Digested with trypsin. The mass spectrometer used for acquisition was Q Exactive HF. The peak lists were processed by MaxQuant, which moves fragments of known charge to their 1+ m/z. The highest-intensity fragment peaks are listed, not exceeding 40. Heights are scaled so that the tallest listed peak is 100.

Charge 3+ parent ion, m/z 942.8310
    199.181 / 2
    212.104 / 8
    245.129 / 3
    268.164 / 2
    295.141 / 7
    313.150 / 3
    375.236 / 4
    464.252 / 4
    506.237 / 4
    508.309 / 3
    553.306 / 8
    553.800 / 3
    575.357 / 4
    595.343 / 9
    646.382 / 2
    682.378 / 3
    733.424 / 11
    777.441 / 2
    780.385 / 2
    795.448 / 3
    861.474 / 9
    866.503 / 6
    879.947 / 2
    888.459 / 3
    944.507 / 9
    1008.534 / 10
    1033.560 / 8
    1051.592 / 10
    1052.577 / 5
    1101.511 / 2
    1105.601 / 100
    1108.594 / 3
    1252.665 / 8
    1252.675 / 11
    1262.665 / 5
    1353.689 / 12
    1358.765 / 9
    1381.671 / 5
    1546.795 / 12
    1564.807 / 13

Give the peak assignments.
375.236,y3 +TVR
575.357,y5 +SI
646.382,y6 +A
733.424,y7 +S
861.474,y8 +Q
1008.534,y9 +F
1105.601,y10 +P
553.306,y10++
1252.665,y11 +F
1564.807,y14 +PNT
888.459,y16++ +PN
595.343,b6
682.378,b7 +S
795.448,b8 +L
866.503,b9 +A
1051.592,b12 +GGA
1262.665,b14 +PN
1546.795,y14-H2O
879.947,y16-NH3++
464.252,b5-H2O
777.441,b8-H2O
1033.560,b12-H2O
212.104,int(PN)
245.129,int(FP)
295.141,int(PNT-H2O)
313.150,int(PNT)

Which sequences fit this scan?
SPPSLISLAGGAPNPNTFPFQSASITVR
Estimated probability: 99%
Other candidates: n/a

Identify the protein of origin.
Kynurenine/alpha-aminoadipate aminotransferase, mitochondrial isoform X1 (aadat, A0AC58G314), residues 29 to 56.

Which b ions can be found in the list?
b6, b7, b8, b9, b12 and b14.

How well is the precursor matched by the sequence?
The calculated value is m/z 942.8310, and the resulting error is 0.0 ppm.

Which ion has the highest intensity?
m/z 1105.601 is due to y10, that is, the last 10 residues (PFQSASITVR), charge 1+.